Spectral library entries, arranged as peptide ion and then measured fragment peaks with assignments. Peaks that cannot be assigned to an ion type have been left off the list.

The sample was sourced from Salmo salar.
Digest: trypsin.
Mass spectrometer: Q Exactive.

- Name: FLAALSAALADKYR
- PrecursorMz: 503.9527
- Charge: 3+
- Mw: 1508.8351
Peak	m/z	Abund	Ion
1	157.133	17	internal LA-CO
2	175.119	19	y1
3	185.128	13	internal LA
4	230.113	16	internal SAA
5	233.165	100	a2
6	256.165	22	internal LAA
7	261.160	24	b2
8	332.197	6	b3
9	338.182	5	y2
10	343.196	14	internal AALS
11	383.215	5	y6^2
12	418.735	14	y7^2
13	466.277	45	y3
14	497.768	21	y9^2
15	554.314	16	y10^2
16	581.299	17	y4
17	652.341	63	y5
18	765.424	57	y6
19	819.429	3	y7-NH3
20	836.463	59	y7
21	907.496	44	y8
22	994.532	64	y9
23	1107.616	11	y10
Assignment confidence: very strong

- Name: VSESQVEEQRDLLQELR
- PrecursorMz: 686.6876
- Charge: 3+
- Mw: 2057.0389
Peak	m/z	Abund	Ion
1	159.113	21	a2
2	169.097	12	b2-H2O
3	175.119	23	y1
4	187.108	17	b2
5	199.071	13	internal SE-H2O
6	216.098	13	internal SQ
7	217.082	15	internal SE
8	271.175	2	y2-NH3
9	288.203	42	y2
10	298.139	13	b3-H2O
11	316.149	2	b3
12	385.173	2	b4-H2O
13	417.244	5	y3
14	432.172	2	internal SESQ
15	521.802	6	y8^2
16	528.279	5	y4-NH3
17	531.240	2	b5
18	545.306	8	y4
19	585.834	29	y9^2
20	630.304	7	b6
21	641.347	4	y10-H2O^2
22	650.355	21	y10^2
23	658.383	11	y5
24	706.367	8	y11-NH3^2
25	714.875	42	y11^2
26	764.410	48	y12^2
27	771.472	22	y6
28	819.928	22	y13-NH3^2
29	828.441	21	y13^2
30	871.955	78	y14^2
31	927.970	19	y15-NH3^2
32	936.476	63	y15^2
33	979.992	100	y16^2
34	1282.669	2	y10-NH3
35	1411.716	6	y11-NH3
Assignment confidence: very strong